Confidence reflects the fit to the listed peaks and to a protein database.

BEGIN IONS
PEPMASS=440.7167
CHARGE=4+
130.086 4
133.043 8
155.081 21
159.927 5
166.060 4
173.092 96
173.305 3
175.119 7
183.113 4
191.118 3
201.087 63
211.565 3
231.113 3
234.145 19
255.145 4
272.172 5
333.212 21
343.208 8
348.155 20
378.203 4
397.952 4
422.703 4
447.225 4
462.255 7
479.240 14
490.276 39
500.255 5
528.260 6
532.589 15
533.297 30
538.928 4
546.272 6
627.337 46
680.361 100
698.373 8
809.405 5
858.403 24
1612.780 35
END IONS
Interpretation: FNRQEQVC(cam)AHFAPR (prob. 99%)
PTMs: carbamidomethylation on C8 | Calculated mass: 1758.8373 Da | Precursor mass error: +0.2 ppm | Intensity explained: 30% | Bond coverage: 9 of 13 | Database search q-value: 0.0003
Matched peaks:
| m/z | ion |
|---|---|
| 175.119 | y1 |
| 272.172 | y2 |
| 343.208 | y3 |
| 490.276 | y4 |
| 627.337 | y5 |
| 698.373 | y6 |
| 858.403 | y7 |
| 479.240 | y8++ |
| 1612.780 | y13 |
| 255.145 | y2-NH3 |
| 133.043 | imm. C(cam) |

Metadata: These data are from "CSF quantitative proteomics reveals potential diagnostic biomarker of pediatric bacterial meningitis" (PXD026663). organism=Homo sapiens. Recorded for this sample: material: cerebrospinal fluid. Protease: trypsin. The data come from Q Exactive. These are deconvoluted peaks, so an ion of higher charge, the precursor included, can appear at its 1+ m/z.